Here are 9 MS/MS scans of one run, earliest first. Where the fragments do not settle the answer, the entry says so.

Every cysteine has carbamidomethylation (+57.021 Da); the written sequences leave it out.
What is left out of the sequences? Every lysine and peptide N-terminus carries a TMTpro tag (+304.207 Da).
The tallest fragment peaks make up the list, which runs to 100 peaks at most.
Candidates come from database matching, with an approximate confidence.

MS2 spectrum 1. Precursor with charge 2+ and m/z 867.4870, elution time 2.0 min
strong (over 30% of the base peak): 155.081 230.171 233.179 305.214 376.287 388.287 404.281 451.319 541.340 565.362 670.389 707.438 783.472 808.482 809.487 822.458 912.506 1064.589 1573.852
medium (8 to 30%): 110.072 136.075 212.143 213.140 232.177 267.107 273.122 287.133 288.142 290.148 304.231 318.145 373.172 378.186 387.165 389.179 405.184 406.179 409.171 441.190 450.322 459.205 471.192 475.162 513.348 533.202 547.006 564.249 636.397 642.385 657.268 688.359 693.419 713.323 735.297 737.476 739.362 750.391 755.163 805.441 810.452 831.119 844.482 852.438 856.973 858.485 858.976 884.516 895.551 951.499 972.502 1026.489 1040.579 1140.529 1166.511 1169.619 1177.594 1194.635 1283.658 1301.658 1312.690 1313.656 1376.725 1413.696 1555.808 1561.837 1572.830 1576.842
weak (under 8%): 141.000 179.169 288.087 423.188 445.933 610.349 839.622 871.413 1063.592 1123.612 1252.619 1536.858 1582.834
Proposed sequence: VHELEQQ[Deamidated]NK
P(correct): 50%
Next best: VHELEQ[Deamidated]QNK [45%]
Assigned peaks under the best match:
ion	m/z
tag ion	305.21
b(1)+	404.28
b(2)+	541.34
y(4)+	822.46
a(1)+	376.29
y(2)+	565.36
y(6)+	1064.59
b(3)+	670.39
b(4)+	783.47
y(1)+	451.32
b(5)+	912.51
a(2)+	513.35
b(7)+	1169.62
y(8)-H2O+	1312.69
imm(H)	110.07
b(8)+	1283.66
y(5)+	951.50
b(6)+	1040.58
precursor-H2O++	858.49
y(8)-NH3+	1313.66
y(4)-NH3+	805.44
a(3)+	642.39
a(5)+	884.52
precursor-NH3++	858.98

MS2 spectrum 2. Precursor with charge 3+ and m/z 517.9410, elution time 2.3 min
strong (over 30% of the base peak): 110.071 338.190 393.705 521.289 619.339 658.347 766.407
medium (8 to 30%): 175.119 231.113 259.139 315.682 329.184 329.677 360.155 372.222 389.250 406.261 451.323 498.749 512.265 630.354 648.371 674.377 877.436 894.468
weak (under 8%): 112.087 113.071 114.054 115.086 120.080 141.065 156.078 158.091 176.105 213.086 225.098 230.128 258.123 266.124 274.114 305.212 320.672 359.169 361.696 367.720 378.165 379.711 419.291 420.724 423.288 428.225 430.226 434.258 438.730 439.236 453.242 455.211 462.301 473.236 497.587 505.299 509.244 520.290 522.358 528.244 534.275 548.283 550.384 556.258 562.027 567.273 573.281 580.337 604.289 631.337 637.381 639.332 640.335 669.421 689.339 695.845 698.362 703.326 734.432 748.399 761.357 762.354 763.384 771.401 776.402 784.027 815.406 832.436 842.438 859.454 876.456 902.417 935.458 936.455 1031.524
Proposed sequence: TDHQFTELTR
P(correct): 99%
Assigned peaks:
ion	m/z
imm(H)	110.07
b(2)+	521.29
y(6)+	766.41
y(5)+	619.34
b(4)++	393.71
b(3)+	658.35
y(1)+	175.12
y(7)+	894.47
b(3)++	329.68
y(7)-NH3+	877.44
y(3)+	389.25
b(1)+	406.26
a(3)+	630.35
precursor-NH3+++	512.27
y(3)-NH3+	372.22
y(2)-NH3+	259.14
int. FTE-H2O	360.16
y(1)-NH3+	158.09
b(3)-H2O++	320.67
imm(R-NH3)	112.09
int. HQ	266.12
b(3)-H2O+	640.34
int. FTE	378.17
y(6)-H2O+	748.40
y(7)-H2O+	876.46
imm(F)	120.08
y(8)+	1031.52
y(7)-H2O++	438.73
precursor++	776.40
b(7)-H2O++	573.28
tag ion	305.21

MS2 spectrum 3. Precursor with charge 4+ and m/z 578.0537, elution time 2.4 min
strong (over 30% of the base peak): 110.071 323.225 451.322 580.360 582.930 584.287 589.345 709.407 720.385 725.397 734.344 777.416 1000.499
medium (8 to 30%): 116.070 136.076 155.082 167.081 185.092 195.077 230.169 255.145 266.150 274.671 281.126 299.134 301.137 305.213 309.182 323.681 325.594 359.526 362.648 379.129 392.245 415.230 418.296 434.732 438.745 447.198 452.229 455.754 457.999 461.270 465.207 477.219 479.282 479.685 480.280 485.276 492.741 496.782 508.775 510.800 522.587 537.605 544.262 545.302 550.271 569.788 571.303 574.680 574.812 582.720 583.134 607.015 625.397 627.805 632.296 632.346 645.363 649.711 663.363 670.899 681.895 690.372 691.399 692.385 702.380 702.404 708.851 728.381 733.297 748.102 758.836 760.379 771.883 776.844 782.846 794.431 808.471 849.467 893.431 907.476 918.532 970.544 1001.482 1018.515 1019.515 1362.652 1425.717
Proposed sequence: SSPSGPSNPSNPSVEEK at M+1
P(correct): 99%
Assigned peaks:
ion	m/z
y(1)+	451.32
y(3)+	709.41
b(5)+	720.39
y(2)+	580.36
b(8)-H2O+	1000.50
b(4)-H2O+	645.36
b(2)+	479.28
y(4)+	808.47
tag ion	305.21
y(6)++	496.78
b(4)+	663.36
int. PSN-H2O	281.13
b(8)+ isotope	1019.52
b(1)+	392.25
y(7)-NH3++	545.30
int. PSN	299.13
y(3)-H2O+	691.40
b(5)-H2O+	702.38
b(2)-H2O+	461.27
b(8)+	1018.52
b(8)-NH3+	1001.48
y(3)-NH3+	692.39

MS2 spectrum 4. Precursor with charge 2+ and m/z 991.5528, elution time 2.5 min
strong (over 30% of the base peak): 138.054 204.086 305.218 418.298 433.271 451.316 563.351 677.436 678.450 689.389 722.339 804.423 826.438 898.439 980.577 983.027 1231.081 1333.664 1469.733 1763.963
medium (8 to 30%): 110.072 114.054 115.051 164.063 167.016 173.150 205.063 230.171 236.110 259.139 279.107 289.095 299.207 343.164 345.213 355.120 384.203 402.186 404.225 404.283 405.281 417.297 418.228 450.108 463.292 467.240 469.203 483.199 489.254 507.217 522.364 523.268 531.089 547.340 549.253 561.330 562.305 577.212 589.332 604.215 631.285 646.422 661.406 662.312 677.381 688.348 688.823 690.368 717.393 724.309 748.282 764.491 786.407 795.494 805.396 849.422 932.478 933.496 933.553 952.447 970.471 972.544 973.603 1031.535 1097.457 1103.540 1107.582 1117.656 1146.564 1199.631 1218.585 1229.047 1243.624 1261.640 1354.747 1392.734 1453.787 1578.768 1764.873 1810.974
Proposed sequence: QQQDQVDRN[Deamidated]IK at M+1
P(correct): 80%
Next best: QQQDQVDRNIK at M+2 [10%]
Assigned peaks under the best match:
ion	m/z
y(1)+	451.32
b(1)+	433.27
b(4)+	804.42
b(3)+	689.39
b(2)+	561.33
a(1)+	405.28
b(7)+	1146.56
b(4)-H2O+	786.41
a(3)+	661.41
b(6)+	1031.54
b(5)+	932.48

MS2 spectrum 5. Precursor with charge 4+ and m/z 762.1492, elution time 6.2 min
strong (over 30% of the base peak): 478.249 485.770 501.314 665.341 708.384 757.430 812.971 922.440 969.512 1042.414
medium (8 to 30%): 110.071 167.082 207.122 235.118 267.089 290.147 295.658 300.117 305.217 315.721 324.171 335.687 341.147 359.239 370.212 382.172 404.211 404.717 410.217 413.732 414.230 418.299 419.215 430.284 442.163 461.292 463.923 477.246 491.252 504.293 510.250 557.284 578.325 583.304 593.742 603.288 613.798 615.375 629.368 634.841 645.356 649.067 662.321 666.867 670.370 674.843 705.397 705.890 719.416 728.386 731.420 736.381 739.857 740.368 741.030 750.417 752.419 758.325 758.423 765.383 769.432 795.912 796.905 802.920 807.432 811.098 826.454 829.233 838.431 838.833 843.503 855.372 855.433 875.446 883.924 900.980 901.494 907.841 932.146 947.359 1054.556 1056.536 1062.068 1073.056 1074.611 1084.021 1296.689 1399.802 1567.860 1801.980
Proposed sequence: DSTGAADPPQPHIVGIQSPDQQAALAR at M+1
P(correct): 99%
Assigned peaks:
ion	m/z
b(7)+	922.44
y(7)+	757.43
y(9)+	969.51
b(4)+	665.34
y(5)+	501.31
y(20)+++	708.38
b(5)+	736.38
y(10)+	1056.54
y(3)+	359.24
int. PHIVG	504.29
int. PPQPHI	670.37
y(20)++	1062.07
b(6)+	807.43
y(4)+	430.28
b(12)++	739.86
int. PDQ	341.15
y(8)-NH3+	855.43
y(17)++	900.98
imm(H)	110.07
int. PPQPH	557.28
y(6)+	629.37
int. SPD	300.12

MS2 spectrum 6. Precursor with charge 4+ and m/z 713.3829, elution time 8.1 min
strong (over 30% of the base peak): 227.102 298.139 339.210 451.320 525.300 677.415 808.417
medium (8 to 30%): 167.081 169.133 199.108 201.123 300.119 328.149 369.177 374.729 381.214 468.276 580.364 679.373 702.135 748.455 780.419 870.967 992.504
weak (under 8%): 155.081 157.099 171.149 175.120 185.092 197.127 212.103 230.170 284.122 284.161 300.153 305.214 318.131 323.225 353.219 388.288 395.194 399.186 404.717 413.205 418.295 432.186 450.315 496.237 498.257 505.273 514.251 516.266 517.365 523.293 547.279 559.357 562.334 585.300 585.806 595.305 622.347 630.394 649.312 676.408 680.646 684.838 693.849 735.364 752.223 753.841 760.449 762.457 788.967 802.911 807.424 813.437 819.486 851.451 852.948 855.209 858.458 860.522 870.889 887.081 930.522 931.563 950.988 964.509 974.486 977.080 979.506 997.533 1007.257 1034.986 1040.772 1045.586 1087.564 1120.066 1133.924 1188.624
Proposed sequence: YGPGEPSPVSETVVTPEAAPEK at M+1
P(correct): 99%
Assigned peaks:
ion	m/z
y(3)+	677.42
b(5)+	808.42
y(3)++	339.21
b(2)+	525.30
y(1)+	451.32
int. EP	227.10
int. PEA	298.14
y(2)+	580.36
b(7)+	992.50
int. TP	199.11
b(1)+	468.28
a(5)+	780.42
int. PEAA	369.18
b(4)+	679.37
int. PV-CO	169.13
int. TPE	328.15
y(4)+	748.46
int. TV	201.12
int. SET-H2O	300.12
int. PS-H2O	167.08
int. PSPV	381.21
y(4)++	374.73
int. PGE	284.12
y(7)+	1045.59
int. TPEA	399.19
int. SPV	284.16
y(7)++	523.29
int. PVSET	514.25
int. SET	318.13
tag ion	305.21
int. PVSE	413.21
int. GP	155.08
y(6)-H2O+	930.52
int. PS-CO	157.10
y(16)-NH3++	964.51
b(7)-H2O+	974.49
y(5)+	819.49
b(3)+	622.35
int. PS	185.09
int. PV	197.13
int. GPG	212.10
b(9)+	1188.62

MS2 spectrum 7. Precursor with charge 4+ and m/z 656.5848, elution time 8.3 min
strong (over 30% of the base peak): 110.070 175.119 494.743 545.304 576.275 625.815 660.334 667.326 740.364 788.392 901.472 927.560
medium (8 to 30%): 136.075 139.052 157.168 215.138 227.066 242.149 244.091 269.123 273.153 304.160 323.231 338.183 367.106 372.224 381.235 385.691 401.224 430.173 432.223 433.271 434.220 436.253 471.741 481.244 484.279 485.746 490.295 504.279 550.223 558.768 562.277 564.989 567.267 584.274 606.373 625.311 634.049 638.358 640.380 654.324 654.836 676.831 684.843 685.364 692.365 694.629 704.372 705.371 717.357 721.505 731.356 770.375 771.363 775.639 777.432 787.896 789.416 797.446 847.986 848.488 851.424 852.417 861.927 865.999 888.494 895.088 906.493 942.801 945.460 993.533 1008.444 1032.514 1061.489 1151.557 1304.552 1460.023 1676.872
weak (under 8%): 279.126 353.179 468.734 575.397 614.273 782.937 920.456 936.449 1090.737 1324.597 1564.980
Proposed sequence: GAGMTEHYVTQLELQDLQER at M+1
P(correct): 99%
Assigned peaks:
ion	m/z
b(8)++	576.28
b(9)++	625.82
y(4)+	545.30
b(10)-H2O++	667.33
y(5)+	660.33
y(7)+	901.47
b(7)++	494.74
b(11)++	740.36
imm(H)	110.07
y(1)+	175.12
y(6)+	788.39
b(11)-H2O++	731.36
b(6)+	851.42
b(13)-H2O++	852.42
y(2)+	304.16
y(6)-H2O+	770.38
b(3)+	490.30
b(5)-H2O+ isotope	705.37
y(6)-H2O++	385.69
y(4)++	273.15
int. QL	242.15
y(3)+	432.22
b(8)-H2O++	567.27
imm(Y)	136.08
int. QLEL	484.28
y(6)-NH3+	771.36
b(5)-H2O+	704.37
int. QD	244.09
b(12)-H2O++	787.90
b(8)+	1151.56
int. EHY	430.17
b(7)-H2O++	485.75
b(2)+	433.27

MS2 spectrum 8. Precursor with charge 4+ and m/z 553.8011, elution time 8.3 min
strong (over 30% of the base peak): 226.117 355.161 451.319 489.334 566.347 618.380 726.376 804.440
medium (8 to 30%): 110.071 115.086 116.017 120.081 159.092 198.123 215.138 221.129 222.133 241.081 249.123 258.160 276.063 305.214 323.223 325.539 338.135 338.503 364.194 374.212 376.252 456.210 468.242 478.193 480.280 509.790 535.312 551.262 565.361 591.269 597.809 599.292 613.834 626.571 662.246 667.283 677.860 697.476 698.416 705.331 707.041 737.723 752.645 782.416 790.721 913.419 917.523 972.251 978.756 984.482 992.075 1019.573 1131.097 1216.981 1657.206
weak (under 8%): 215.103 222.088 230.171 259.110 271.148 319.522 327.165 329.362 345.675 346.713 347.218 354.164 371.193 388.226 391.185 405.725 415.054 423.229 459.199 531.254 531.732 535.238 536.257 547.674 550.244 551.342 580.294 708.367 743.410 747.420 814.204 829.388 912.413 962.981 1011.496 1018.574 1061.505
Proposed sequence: ALEEGLTPQEICDK at M+1
P(correct): 99%
Assigned peaks:
ion	m/z
y(2)+	566.35
y(1)+	451.32
y(3)+	726.38
b(3)+	618.38
b(5)+	804.44
int. PQE	355.16
b(2)+	489.33
b(1)+	376.25
b(7)+ isotope	1019.57
tag ion	305.21
int. PQEI	468.24
int. TPQE	456.21
b(6)+	917.52
y(3)-H2O+	708.37
b(4)+	747.42
b(7)+	1018.57
int. TPQ	327.17
int. QEI	371.19

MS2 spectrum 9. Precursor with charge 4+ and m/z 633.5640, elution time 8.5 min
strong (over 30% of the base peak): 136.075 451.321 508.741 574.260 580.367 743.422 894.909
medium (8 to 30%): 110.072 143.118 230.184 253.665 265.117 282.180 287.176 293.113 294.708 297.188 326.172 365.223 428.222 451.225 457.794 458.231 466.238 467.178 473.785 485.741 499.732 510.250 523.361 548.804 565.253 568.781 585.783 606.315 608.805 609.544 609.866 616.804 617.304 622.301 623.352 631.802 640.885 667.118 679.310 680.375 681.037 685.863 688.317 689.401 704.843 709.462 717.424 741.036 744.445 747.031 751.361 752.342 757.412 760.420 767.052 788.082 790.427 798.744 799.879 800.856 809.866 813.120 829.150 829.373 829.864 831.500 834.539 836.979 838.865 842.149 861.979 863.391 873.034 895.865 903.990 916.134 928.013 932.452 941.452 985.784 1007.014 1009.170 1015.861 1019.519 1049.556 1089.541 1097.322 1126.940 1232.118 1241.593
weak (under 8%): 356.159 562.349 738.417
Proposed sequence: WN[Deamidated]GHTDMIDQDGLYEK
P(correct): 98%
Assigned peaks:
ion	m/z
imm(Y)	136.08
b(7)++	574.26
y(1)+	451.32
b(6)++	508.74
y(2)+	580.37
b(13)++	894.91
y(3)+	743.42
b(6)-H2O++	499.73
b(5)++	451.23
b(11)++	809.87
b(9)++	688.32
b(10)++	752.34
imm(H)	110.07
b(2)+	606.32
b(9)-H2O++	679.31
b(12)-H2O++	829.37
b(7)-H2O++	565.25
b(12)-NH3++	829.86
b(8)-NH3++	622.30
b(11)-H2O++	800.86
y(2)-H2O+	562.35

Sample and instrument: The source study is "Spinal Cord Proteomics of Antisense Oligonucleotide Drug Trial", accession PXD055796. Sample: Homo sapiens. Experimental condition: run type: fraction series; material: spinal cord tissue; extract: high-pH reversed-phase peptide fraction; fraction: 56. The peptides result from digestion with trypsin. Acquisition details: instrument Orbitrap Astral, fragmentation HCD.